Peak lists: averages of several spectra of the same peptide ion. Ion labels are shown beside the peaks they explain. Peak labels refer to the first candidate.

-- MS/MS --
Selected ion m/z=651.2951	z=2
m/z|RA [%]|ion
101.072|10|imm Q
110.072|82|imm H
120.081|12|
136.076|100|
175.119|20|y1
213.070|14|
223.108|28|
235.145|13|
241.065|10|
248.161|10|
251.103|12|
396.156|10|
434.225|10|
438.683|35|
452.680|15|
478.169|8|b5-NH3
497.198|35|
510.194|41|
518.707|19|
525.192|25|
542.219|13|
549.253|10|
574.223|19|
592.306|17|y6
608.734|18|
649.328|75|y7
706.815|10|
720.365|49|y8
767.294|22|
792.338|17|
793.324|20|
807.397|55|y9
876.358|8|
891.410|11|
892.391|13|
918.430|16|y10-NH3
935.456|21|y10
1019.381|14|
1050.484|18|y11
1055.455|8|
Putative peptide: GGHDQSAGGGTTTR
Match confidence: high
PTMs: none; Theoretical neutral mass: 1300.5756 Da; Stretches of unproven order: G1-H3, G9-T13

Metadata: Biological source: Escherichia coli. The fragments were produced by HCD.